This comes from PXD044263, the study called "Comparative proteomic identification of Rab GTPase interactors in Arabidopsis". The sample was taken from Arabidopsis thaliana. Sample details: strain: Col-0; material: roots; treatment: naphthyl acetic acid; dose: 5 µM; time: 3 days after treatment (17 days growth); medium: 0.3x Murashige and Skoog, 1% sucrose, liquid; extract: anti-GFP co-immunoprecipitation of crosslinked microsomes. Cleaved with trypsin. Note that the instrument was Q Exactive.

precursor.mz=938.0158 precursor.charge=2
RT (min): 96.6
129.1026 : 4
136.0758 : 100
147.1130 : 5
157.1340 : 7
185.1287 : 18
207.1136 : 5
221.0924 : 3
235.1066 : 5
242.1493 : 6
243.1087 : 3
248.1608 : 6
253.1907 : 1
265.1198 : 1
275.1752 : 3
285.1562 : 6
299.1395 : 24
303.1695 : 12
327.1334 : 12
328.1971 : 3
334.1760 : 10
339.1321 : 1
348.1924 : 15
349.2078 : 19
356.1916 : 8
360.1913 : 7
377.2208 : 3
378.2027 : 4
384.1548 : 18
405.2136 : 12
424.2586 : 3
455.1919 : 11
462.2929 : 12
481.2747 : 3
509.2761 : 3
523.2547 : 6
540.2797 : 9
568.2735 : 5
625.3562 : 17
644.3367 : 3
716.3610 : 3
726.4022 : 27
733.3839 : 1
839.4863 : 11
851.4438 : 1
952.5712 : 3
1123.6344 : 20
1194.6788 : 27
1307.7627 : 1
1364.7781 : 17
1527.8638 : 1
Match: LAYYGIAGNLITYLTTK - 99%
Molecular formula: C89H139N19O25; Calculated mass: 1874.0190 Da; Precursor error: -1.0 ppm; Intensity explained: 91%; Species: Arabidopsis thaliana; Order not shown by the fragments: L1-A2, G8-N9
Peak identities:
129.1026  y1-H2O
136.0758  imm(Y)
147.1130  y1
157.1340  a2
185.1287  b2
207.1136  AY-CO internal
221.0924  YG internal
235.1066  AY internal
242.1493  GIA internal
243.1087  AGN internal
248.1608  y2
265.1198  TY internal
285.1562  GNL internal
299.1395  YY-CO internal
327.1334  YY internal
334.1760  YGI internal
348.1924  b3
349.2078  y3
356.1916  IAGN internal
360.1913  ITY-H2O internal
378.2027  ITY internal
384.1548  YYG internal
405.2136  YGIA internal
455.1919  AYYG internal
462.2929  y4
540.2797  a5
568.2735  b5
625.3562  y5
726.4022  y6
839.4863  y7
952.5712  y8
1123.6344  y10
1194.6788  y11
1307.7627  y12
1364.7781  y13